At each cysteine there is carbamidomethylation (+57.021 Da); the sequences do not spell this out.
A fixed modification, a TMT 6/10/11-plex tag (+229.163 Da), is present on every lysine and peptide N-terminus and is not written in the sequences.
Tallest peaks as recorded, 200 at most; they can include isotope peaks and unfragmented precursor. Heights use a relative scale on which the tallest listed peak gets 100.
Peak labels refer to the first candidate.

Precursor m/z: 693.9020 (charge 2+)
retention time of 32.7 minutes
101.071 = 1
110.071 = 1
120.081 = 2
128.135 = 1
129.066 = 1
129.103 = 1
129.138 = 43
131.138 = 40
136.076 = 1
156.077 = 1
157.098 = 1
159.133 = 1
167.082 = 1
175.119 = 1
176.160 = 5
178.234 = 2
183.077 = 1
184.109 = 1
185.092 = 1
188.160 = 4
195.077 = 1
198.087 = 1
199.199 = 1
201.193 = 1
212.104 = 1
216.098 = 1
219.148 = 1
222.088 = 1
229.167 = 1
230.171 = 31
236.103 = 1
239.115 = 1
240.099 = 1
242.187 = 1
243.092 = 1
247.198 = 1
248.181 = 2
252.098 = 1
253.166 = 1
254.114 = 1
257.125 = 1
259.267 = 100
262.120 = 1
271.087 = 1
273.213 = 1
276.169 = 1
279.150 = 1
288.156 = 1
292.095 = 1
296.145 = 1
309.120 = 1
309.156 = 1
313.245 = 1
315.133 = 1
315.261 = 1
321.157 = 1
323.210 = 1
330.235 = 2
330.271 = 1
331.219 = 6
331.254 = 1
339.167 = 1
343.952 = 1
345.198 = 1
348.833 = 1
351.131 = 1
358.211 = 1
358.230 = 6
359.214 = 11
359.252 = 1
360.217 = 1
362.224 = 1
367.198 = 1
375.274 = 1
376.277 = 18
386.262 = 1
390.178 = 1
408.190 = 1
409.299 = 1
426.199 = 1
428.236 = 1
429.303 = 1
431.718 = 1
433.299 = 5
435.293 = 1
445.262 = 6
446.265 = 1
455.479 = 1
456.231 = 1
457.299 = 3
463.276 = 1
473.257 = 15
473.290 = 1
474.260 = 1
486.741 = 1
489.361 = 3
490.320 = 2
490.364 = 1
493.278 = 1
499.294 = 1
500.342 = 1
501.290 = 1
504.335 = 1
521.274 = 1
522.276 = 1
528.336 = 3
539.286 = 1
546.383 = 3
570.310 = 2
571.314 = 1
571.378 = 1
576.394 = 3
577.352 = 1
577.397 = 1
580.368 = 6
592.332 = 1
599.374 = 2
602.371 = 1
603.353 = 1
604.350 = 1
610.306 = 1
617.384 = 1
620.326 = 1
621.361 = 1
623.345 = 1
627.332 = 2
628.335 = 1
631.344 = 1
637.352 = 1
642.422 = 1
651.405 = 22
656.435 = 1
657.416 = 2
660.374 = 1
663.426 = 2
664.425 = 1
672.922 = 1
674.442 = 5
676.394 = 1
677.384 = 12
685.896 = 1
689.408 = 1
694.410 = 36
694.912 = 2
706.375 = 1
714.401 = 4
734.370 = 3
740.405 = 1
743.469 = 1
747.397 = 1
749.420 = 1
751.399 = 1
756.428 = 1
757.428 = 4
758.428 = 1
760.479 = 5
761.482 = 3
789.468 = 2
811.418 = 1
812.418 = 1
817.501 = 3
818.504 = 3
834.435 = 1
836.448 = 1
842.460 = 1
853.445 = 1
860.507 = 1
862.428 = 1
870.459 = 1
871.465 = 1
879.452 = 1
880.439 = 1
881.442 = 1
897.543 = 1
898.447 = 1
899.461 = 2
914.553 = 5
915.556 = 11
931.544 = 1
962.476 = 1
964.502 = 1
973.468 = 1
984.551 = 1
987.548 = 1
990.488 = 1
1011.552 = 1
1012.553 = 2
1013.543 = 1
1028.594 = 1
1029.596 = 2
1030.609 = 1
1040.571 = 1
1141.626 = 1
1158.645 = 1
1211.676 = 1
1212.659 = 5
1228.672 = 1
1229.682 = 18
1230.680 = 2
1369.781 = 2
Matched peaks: 128.14: reporter, 129.14: reporter, 131.14: reporter, 230.17: whole tag, 288.16: internal SSI, 323.21: y4-H2O++, 331.22: a1, 339.17: internal PGPS, 359.21: b1, 359.25: y1-NH3, 360.22: b1 isotope, 376.28: y1, 426.20: internal PGPSS, 445.26: a2, 446.27: a2 isotope, 456.23: b2-NH3, 473.26: b2, 474.26: b2 isotope, 489.36: y2, 490.36: y2 isotope, 539.29: internal PGPSSI, 570.31: b3, 571.31: b3 isotope, 576.39: y3, 577.40: y3 isotope, 610.31: b4-NH3, 627.33: b4, 628.34: b4 isotope, 663.43: y4, 664.43: y4 isotope, 706.38: b5-H2O, 760.48: y5, 761.48: y5 isotope, 811.42: b6, 817.50: y6, 818.50: y6 isotope, 870.46: a7, 880.44: b7-H2O, 881.44: b7-H2O isotope, 898.45: b7, 914.55: y7, 1028.59: y8
Best hit: ENPGPSSIK, probability 0.99
Modifications: only the fixed ones
Formula: C55[13C]8H105N13[15N]2O19
Theoretical neutral mass: 1385.7920 Da
Error: -1.9 ppm
Probably co-isolated: DQFNQQQQSQMNK [z=3] - 490.32: y2, 620.33: b3, 621.36: y3, 734.37: b4, 749.42: y4, 836.45: y5, 862.43: b5, 990.49: b6

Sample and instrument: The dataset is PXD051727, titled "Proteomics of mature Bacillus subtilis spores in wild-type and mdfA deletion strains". Material from Bacillus subtilis PY79 was analysed. Conditions of this sample: strain: PY79; material: mature spores; extract: high pH reversed-phase peptide fraction; fraction: 3. The proteins underwent trypsin digestion. Mass spectrometer: Orbitrap Fusion.